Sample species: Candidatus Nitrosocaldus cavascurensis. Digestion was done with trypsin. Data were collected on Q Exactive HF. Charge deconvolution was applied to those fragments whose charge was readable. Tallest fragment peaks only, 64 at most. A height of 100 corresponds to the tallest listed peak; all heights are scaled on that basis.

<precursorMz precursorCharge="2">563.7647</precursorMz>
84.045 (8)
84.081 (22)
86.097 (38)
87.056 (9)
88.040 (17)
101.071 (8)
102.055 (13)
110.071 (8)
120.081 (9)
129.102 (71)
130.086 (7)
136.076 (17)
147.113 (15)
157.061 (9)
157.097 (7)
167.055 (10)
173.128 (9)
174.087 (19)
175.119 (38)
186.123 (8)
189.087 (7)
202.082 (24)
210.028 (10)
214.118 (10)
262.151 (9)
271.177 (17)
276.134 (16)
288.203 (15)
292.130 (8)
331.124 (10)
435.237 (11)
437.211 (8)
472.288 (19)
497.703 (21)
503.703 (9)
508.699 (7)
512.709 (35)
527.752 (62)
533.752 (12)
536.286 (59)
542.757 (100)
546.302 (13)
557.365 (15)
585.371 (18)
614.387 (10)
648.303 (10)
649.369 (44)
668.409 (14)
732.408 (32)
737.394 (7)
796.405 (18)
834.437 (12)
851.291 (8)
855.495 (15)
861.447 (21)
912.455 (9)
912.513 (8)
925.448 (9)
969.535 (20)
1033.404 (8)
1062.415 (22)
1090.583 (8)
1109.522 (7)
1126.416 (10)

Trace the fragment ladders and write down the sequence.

In neutral form, the 2+ precursor at m/z 563.7647 has a mass of 1125.515 Da.

y fragments, read from the C-terminus, starting with one water and one proton (19.018):
y1 175.119: +156.101 = R
y2 288.203: +113.084 = L/I
y3 435.237: +147.034 = M(+15.99)
y4 536.286: +101.049 = T
y5 649.369: +113.083 = L/I
y6 796.405: +147.036 = M(+15.99)
y7 925.448: +129.043 = E
Gap from the last y ion to MH+: 201.07 = a gap consistent with N + S

The b series goes from the N-terminus, and its starting value is a proton (1.007):
b2 202.082: +201.075 = a gap consistent with N + S
b3 331.124: +129.042 = E

These steps get as far as {201.075}EM[Oxidation]LTM[Oxidation]LR, leaving the gaps open. I and L are not distinguished.

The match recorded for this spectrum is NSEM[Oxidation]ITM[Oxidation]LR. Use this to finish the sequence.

Gap 201.075 -> NS (201.075)
Total: 1125.516 Da calculated, 1125.515 Da from the precursor.

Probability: 0.99
Assignments: y4 536.29; y5 649.37; L/I immonium 86.10; y1 175.12; y6-CH4SO 732.41; b2 202.08; y7-CH4SO 861.45; y4-CH4SO 472.29; a2 174.09; y5-CH4SO 585.37; y6 796.41; y2-NH3 271.18; y2 288.20; E immonium 102.06; y3 435.24; b3 331.12; y7 925.45; a1 87.06; E-H2O immonium 84.05